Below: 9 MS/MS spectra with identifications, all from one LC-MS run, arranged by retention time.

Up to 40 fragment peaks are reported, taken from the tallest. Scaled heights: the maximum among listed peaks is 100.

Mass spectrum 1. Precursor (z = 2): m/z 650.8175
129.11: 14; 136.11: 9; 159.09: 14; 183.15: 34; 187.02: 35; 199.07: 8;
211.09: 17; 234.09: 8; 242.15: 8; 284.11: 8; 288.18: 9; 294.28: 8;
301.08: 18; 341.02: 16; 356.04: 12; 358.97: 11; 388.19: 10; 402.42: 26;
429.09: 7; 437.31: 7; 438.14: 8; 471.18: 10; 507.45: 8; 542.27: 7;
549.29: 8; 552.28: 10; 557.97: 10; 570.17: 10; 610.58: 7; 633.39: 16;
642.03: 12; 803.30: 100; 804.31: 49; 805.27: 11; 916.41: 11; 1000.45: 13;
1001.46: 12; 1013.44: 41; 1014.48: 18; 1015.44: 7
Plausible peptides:
#1 GETPLPEEDVSK - good, 90%
Calculated mass: 1299.6194 Da
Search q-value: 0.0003
Precursor neutral mass: 1299.620 Da
Fragment matches: y1-H2O (129.11) | a2 (159.09) | b2 (187.02) | y2 (234.09) | b3 (288.18) | y7²⁺ (402.42) | y9²⁺ (507.45) | y10²⁺ (557.97) | prec-H2O²⁺ (642.03) | y7 (803.30) | y7+i (804.31) | y8 (916.41) | y9 (1013.44) | y9+i (1014.48)

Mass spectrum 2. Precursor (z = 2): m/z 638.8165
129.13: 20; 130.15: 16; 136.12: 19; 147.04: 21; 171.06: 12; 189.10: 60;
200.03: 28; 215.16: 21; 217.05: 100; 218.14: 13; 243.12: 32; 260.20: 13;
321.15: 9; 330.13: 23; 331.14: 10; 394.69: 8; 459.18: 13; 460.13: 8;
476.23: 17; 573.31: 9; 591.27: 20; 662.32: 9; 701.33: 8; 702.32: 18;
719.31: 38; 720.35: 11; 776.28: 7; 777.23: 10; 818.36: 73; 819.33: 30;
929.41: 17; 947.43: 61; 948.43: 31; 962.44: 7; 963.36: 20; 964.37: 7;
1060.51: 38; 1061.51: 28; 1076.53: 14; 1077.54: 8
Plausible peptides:
#1 SELEVQDSELK - firm, 99%
Calculated mass: 1275.6194 Da
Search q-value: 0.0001
Precursor neutral mass: 1275.618 Da
Fragment matches: y1-H2O (129.13) | y1 (147.04) | a2 (189.10) | b2-NH3 (200.03) | b2 (217.05) | y2-NH3 (243.12) | y2 (260.20) | b3 (330.13) | b4 (459.18) | y4 (476.23) | y5-H2O (573.31) | y5 (591.27) | y6-H2O (701.33) | y6-NH3 (702.32) | y6 (719.31) | y6+i (720.35) | y7 (818.36) | y7+i (819.33) | y8-H2O (929.41) | y8 (947.43) | y8+i (948.43) | y9 (1060.51) | y9+i (1061.51)

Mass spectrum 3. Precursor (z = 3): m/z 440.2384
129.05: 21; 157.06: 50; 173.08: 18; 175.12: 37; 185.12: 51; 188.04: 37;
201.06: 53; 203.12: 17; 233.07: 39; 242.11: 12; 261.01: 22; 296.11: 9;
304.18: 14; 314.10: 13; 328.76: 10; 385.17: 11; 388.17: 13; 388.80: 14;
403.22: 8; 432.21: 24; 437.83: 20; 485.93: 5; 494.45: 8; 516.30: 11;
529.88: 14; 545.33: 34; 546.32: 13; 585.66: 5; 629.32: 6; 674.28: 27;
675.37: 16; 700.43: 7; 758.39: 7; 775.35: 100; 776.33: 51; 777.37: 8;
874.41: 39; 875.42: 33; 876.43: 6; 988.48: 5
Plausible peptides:
#1 MEALVTELKER - firm, 99%
Calculated mass: 1317.6962 Da
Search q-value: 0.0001
Precursor neutral mass: 1317.693 Da
Fragment matches: y1-H2O (157.06) | y1 (175.12) | a2 (233.07) | b2 (261.01) | y2 (304.18) | b3-H2O or b6-H2O²⁺ (314.10) | y5-H2O²⁺ (328.76) | y6²⁺ or b7²⁺ (388.17) | y3 (432.21) | y7²⁺ (437.83) | y8²⁺ (494.45) | y9²⁺ (529.88) | y4 (545.33) | y4+i (546.32) | y5 (674.28) | y5+i (675.37) | y6-NH3 (758.39) | y6 (775.35) | y6+i (776.33) | y7 (874.41)

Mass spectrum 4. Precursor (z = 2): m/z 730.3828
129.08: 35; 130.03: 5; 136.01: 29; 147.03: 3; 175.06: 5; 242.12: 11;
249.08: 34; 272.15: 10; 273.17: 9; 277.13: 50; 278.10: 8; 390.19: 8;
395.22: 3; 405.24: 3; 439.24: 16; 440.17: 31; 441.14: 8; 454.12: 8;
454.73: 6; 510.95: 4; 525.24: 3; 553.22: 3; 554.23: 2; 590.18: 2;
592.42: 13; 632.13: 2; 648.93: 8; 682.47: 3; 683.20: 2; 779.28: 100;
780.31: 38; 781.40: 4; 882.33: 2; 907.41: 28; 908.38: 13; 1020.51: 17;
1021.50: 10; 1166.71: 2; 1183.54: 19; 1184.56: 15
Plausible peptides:
#1 YLYLKPQDYTR - firm, 99%
Calculated mass: 1458.7507 Da
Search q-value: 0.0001
Precursor neutral mass: 1458.751 Da
Fragment matches: y1 (175.06) | a2 (249.08) | b2 (277.13) | y6²⁺ (390.19) | y3 (439.24) | b3 (440.17) | b3+i (441.14) | y7²⁺ (454.73) | y8²⁺ (510.95) | a4 (525.24) | b4 (553.22) | y4 (554.23) | y9²⁺ (592.42) | y10²⁺ (648.93) | y6 (779.28) | y6+i (780.31) | y7 (907.41) | y7+i (908.38) | y8 (1020.51) | b8 (1021.50) | y9 (1183.54)

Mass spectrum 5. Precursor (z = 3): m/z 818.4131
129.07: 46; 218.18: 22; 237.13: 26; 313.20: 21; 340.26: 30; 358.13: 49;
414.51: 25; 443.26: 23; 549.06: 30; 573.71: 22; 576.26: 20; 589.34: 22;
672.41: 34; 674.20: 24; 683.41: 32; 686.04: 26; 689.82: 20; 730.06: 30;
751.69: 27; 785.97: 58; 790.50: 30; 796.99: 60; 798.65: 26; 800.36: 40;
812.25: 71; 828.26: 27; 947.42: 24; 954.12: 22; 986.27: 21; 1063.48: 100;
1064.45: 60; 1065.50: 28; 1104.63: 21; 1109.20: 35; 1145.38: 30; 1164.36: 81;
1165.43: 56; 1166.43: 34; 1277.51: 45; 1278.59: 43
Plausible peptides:
#1 RLAAESVTFIGPDTHAIHAM[Oxidation]GDK - good, 90%
Calculated mass: 2452.2169 Da
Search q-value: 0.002
Precursor neutral mass: 2452.217 Da
Fragment matches: a1 or y1-H2O (129.07) | a3 (313.20) | y10²⁺ (549.06) | b11²⁺ (573.71) | y16³⁺ (576.26) | y6 (674.20) | y13²⁺ (683.41) | b14²⁺ (730.06) | b15²⁺ (798.65) | b8 (828.26)

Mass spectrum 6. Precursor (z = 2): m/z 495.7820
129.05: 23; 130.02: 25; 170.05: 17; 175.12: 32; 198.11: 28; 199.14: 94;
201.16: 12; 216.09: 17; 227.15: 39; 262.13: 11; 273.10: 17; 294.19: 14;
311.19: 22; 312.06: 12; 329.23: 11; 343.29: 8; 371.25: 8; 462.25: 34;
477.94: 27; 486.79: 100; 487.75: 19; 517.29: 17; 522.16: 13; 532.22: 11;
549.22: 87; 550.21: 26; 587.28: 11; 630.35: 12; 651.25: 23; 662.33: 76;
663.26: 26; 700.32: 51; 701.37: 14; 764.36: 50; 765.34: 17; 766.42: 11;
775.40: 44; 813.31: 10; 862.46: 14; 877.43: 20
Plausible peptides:
#1 QSILSSLSR - firm, 99%
Calculated mass: 989.5506 Da
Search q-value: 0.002
Precursor neutral mass: 989.549 Da
Fragment matches: y1 (175.12) | b2-H2O (198.11) | b2 (216.09) | y2 (262.13) | b3-H2O (311.19) | b3 (329.23) | y4 (462.25) | prec-H2O²⁺ (486.79) | y5-NH3 (532.22) | y5 (549.22) | y5+i (550.21) | y6 (662.33) | y6+i (663.26) | y7 (775.40) | y8 (862.46)

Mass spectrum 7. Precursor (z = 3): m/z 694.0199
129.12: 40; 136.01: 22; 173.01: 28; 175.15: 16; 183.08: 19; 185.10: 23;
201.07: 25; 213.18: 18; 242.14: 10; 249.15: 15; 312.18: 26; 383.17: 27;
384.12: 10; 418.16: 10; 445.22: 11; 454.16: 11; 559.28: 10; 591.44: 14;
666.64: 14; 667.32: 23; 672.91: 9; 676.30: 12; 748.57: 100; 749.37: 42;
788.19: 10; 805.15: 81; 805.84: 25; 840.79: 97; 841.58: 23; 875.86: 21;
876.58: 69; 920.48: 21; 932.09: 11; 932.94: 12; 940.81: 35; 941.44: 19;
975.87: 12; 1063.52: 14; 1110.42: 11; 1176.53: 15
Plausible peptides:
#1 EAEAAIYNQQLFEELRR - good, 90%
Calculated mass: 2079.0385 Da
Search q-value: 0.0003
Precursor neutral mass: 2079.038 Da
Fragment matches: immonium Y (136.01) | a2 (173.01) | y1 (175.15) | b2-H2O (183.08) | b2 (201.07) | b3-H2O (312.18) | b4-H2O (383.17) | y10³⁺ (445.22) | b5-H2O (454.16) | y10²⁺ (667.32) | y11²⁺ (748.57) | y12²⁺ (805.15) | y13²⁺ (840.79) | y14²⁺ or b15²⁺ (875.86) | y15²⁺ (940.81) | y16²⁺ (975.87)

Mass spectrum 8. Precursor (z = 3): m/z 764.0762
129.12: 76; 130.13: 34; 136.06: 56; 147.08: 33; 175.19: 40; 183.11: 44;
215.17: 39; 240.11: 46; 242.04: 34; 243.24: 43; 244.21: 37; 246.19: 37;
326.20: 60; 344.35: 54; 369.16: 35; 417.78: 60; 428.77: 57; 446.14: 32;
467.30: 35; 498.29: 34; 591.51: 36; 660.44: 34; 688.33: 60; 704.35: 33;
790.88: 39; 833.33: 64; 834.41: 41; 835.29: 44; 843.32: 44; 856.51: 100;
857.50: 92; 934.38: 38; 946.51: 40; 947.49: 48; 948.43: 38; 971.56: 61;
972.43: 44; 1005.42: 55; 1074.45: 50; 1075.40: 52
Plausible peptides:
#1 QGPDAVHFVASPLDPATEVLVK - good, 90%
Calculated mass: 2289.2005 Da
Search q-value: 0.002
Precursor neutral mass: 2289.207 Da
Fragment matches: y1-H2O (129.12) | y1 (147.08) | y2 (246.19) | y11²⁺ (591.51) | b13²⁺ (660.44) | y6 (688.33) | y8 (856.51) | y18²⁺ (947.49) | y9 (971.56) | y9+i (972.43)

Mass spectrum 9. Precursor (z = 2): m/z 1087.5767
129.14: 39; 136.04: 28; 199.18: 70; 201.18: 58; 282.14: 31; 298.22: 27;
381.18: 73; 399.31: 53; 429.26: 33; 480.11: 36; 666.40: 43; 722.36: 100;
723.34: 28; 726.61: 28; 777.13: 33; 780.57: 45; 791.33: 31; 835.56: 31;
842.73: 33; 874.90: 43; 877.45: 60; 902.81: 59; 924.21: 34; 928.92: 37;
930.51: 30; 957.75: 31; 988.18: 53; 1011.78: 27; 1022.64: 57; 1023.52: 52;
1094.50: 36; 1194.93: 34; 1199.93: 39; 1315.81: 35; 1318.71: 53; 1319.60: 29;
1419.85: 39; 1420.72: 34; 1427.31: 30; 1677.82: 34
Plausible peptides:
#1 VVVTVEQTEEELDTAASIIK - good, 90%
Calculated mass: 2173.1366 Da
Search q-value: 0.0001
Precursor neutral mass: 2173.139 Da
Fragment matches: y1-H2O (129.14) | b2 (199.18) | b3 (298.22) | b4-H2O (381.18) | b4 (399.31) | y12 (1318.71) | y12+i (1319.60) | y13 (1419.85) | y13+i (1420.72)

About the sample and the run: The sample material stems from Xenopus laevis. Conditions of this sample: material: egg extract; extract: biotinylated H3.3 N-terminal tail peptide pull-down, streptavidin beads. Proteolysis was carried out with trypsin. Run on Orbitrap Fusion, fragmented with HCD. Low-resolution MS/MS; allow 0.5 m/z on fragment masses.